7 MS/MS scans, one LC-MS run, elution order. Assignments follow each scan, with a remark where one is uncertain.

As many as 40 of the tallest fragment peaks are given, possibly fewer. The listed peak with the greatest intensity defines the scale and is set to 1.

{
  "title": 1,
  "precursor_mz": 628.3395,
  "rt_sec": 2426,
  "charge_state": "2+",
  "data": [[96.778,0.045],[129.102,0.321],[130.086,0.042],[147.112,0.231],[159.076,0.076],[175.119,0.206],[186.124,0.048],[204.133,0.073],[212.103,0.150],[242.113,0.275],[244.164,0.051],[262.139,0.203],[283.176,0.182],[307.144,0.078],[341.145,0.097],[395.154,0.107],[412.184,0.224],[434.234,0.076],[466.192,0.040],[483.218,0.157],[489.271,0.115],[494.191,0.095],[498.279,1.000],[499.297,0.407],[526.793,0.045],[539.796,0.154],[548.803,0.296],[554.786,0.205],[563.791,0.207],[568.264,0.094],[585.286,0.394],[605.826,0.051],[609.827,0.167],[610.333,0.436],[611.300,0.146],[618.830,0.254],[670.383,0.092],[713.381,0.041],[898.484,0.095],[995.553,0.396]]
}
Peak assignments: y1 = 147.112, y2 = 262.139, y5 = 585.286, y6 = 713.381, y9 = 995.553, y9++ = 498.279, y10++ = 548.803, b2 = 159.076, b7 = 670.383, b11++ = 554.786, y1-H2O = 129.102, y1-NH3 = 130.086, y5-NH3 = 568.264, y9-H2O++ = 489.271, y10-H2O++ = 539.796, b3-H2O = 242.113, p-H2O++ = 618.830, GK internal = 186.124, PGK internal = 283.176
Likeliest peptide: ASTPGKKPPEDK selected as M+1
Reliability: near certain, 99%
Modifications: none; Chemical formula: C54H91N15O19; Bond coverage: 6 of 11

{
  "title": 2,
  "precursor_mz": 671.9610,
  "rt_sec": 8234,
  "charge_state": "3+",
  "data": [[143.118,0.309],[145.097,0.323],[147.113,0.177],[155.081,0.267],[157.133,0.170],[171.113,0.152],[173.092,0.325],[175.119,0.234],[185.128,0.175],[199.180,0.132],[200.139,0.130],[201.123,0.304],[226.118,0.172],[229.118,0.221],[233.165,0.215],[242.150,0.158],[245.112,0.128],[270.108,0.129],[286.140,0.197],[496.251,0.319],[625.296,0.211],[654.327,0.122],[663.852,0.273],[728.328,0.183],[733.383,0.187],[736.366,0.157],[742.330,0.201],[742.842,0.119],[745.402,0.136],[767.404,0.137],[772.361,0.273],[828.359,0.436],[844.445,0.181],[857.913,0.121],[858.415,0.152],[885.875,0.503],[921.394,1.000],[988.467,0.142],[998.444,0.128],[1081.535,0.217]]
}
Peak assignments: y1 = 175.119, y4 = 496.251, y5 = 625.296, y6 = 772.361, y13++ = 742.330, y15++ = 828.359, y16++ = 885.875, y17++ = 921.394, b2 = 173.092, b2-H2O = 155.081, b3-H2O = 226.118, a2 = 145.097, AL-CO internal = 157.133, AL internal = 185.128
Likeliest peptide: ATADGDALTTSTDFEGTYR with a sodium ion in place of a proton (+21.982 Da) (unlocalised)
Reliability: toss-up, 40%

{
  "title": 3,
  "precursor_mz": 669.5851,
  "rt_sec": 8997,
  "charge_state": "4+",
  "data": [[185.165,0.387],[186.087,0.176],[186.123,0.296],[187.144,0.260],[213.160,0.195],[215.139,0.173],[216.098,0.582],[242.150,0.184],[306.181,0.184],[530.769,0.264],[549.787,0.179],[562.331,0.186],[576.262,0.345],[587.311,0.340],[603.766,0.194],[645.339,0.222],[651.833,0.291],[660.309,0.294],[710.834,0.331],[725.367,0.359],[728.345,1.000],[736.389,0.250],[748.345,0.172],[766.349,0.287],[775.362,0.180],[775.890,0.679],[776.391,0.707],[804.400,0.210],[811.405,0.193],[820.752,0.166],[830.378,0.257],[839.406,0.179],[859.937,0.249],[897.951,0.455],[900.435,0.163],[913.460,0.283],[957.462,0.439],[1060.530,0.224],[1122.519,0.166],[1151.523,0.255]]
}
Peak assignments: y6 = 728.345, y8 = 913.460, y9 = 1060.530, y9++ = 530.769, y10++ = 587.311, y11++ = 651.833, y12++ = 725.367, y13++ = 775.890, y14++ = 811.405, y15++ = 859.937, y21+++ = 820.752, b2 = 216.098, b8 = 957.462, GK internal = 186.123, y13++ M+1 = 776.391
Likeliest peptide: SQVEK(+57.02)VDNPATFELFGKPGHFDR
Reliability: long shot, 20%
Close rivals: SQVE(+57.02)KVDNPATFELFGKPGHFDR - long shot, 10%; SQVEKVD(+57.02)NPATFELFGKPGHFDR - long shot, 5%

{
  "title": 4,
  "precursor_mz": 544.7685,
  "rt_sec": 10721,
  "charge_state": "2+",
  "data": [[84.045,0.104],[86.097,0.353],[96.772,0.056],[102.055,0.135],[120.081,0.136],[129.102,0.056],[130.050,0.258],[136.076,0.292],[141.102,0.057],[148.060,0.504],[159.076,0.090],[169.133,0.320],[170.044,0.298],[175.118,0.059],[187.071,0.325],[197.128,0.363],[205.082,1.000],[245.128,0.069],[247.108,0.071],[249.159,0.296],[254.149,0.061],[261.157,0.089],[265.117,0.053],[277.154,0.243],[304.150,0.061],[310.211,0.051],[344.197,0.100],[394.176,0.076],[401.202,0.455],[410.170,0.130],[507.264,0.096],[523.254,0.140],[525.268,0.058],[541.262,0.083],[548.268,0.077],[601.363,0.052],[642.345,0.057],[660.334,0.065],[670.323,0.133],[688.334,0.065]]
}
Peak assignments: y1 = 148.060, y2 = 205.082, y3 = 304.150, y4 = 401.202, y5 = 548.268, b2 = 277.154, b4 = 541.262, b5 = 688.334, y1-H2O = 130.050, y2-H2O = 187.071, b4-H2O = 523.254, b5-H2O = 670.323, a2 = 249.159, a5 = 660.334, PV-CO internal = 169.133, PV internal = 197.128, FP internal = 245.128, YT-H2O internal = 247.108, PVG internal = 254.149, YT internal = 265.117, FPV internal = 344.197, immonium E-H2O = 84.045, immonium L/I = 86.097, immonium E = 102.055, immonium F = 120.081, immonium Y = 136.076
Likeliest peptide: LYYTFPVGE
Reliability: near certain, 99%
Modifications: none; Chemical formula: C54H73N9O15; Mass error: -0.2 ppm; Bond coverage: 6 of 8

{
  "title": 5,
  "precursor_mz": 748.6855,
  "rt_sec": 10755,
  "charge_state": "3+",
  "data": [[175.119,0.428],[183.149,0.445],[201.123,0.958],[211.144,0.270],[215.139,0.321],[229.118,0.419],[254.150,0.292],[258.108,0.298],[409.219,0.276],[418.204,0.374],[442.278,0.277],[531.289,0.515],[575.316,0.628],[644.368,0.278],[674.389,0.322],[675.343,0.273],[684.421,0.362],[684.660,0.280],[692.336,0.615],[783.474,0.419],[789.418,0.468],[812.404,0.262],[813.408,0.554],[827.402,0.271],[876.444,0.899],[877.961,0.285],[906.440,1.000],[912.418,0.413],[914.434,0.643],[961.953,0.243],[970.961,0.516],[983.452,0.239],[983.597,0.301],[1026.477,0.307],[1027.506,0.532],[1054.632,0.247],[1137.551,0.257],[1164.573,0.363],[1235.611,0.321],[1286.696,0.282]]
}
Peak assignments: y1 = 175.119, y4 = 418.204, y5 = 531.289, y6 = 644.368, y10 = 1137.551, y15++ = 812.404, b2 = 229.118, a2 = 201.123
Likeliest peptide: DLEDFGDVSKYDSQIIGEGR selected as M+1
Reliability: very likely, 90%
Modifications: none; Chemical formula: C96H147N25O37; Bond coverage: 7 of 19

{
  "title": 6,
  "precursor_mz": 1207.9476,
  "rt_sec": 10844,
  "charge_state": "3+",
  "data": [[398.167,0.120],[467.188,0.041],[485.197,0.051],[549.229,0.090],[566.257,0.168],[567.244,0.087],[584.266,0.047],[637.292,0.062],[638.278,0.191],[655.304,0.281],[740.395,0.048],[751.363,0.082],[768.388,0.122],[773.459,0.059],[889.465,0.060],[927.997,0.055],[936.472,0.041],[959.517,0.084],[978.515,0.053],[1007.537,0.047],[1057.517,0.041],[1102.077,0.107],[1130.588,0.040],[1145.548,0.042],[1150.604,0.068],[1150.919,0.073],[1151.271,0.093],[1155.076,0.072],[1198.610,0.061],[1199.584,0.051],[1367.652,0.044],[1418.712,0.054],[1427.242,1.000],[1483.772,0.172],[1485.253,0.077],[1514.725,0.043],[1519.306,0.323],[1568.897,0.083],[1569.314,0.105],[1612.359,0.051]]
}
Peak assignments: -
Likeliest peptide: unassigned

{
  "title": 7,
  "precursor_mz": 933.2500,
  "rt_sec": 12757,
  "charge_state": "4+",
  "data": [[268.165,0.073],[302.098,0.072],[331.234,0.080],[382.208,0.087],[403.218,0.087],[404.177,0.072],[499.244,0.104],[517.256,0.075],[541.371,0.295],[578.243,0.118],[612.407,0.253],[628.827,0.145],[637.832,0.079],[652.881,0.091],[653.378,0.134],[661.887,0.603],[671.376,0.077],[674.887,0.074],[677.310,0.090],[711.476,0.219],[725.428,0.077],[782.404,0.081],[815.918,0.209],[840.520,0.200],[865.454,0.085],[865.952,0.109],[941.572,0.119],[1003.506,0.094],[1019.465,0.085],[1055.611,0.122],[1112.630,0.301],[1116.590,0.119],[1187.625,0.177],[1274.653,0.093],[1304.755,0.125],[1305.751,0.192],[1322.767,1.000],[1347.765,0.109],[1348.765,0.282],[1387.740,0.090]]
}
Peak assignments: y3 = 331.234, y5 = 541.371, y6 = 612.407, y7 = 711.476, y8 = 840.520, y9 = 941.572, y10 = 1055.611, y11 = 1112.630, y13 = 1322.767, y13++ = 661.887, b4 = 404.177, b9 = 1003.506, b10 = 1116.590, b11 = 1187.625, b12 = 1274.653, b12++ = 637.832, b13 = 1387.740, b16++ = 815.918, b17++ = 865.454, y13-H2O = 1304.755, y13-NH3 = 1305.751, y13-H2O++ = 652.881, y13-NH3++ = 653.378, b12-H2O++ = 628.827, PLG internal = 268.165, GED internal = 302.098, PLGN internal = 382.208, b17++ M+1 = 865.952
Likeliest peptide: TSNTITKEQLASLGGEVVGEDYLPLGNTEVAPIIAK selected as M+2
Reliability: near certain, 99%
Modifications: none; Chemical formula: C164H271N41O57; Bond coverage: 17 of 35

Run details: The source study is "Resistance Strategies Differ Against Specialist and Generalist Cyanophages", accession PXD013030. Digestion enzyme: trypsin. MS2 spectra: HCD, acquired on Q Exactive.